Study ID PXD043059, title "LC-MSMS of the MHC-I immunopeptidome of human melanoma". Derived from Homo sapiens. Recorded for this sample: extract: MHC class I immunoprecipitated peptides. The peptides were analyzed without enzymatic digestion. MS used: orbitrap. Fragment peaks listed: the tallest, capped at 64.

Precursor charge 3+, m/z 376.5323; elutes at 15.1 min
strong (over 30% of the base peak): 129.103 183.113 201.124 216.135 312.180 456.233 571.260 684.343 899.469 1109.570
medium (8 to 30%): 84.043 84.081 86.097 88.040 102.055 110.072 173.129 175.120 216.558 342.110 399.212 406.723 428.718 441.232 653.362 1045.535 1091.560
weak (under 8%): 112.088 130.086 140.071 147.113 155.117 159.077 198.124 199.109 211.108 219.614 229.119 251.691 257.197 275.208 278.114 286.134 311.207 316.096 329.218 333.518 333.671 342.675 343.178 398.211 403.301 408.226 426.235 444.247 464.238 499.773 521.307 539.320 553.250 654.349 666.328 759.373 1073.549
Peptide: EVSKIDGSHR (0.99)
Modified residues: none | Matched intensity: 61% | Bonds covered: 9 of 9 | Observed mass: 1126.575 Da | Residues the ladder does not order: none
Annotated peaks: imm. E-H2O 84.043 | imm. K-NH3 84.081 | imm. L/I 86.097 | imm. D 88.040 | a1 102.055 | imm. H 110.072 | imm. R-NH3 112.088 | y1 175.120 | internal-SK-H2O 198.124 | a2 201.124 | b2-H2O 211.108 | internal-SK 216.135 | y4-H2O^2 219.614 | b2 229.119 | y5^2 286.134 | internal-SKI-H2O 311.207 | y2 312.180 | internal-SKI 329.218 | y9^3 333.518 | y6-H2O^2 333.671 | y6^2 342.675 | y7-NH3^2 398.211 | y3 399.212 | y7^2 406.723 | b4-H2O 426.235 | y8-H2O^2 441.232 | b4 444.247 | y4 456.233 | y9^2 499.773 | b5-H2O 539.320 | y5-H2O 553.250 | y5 571.260 | b6-H2O 654.349 | y6-H2O 666.328 | y6 684.343 | y8 899.469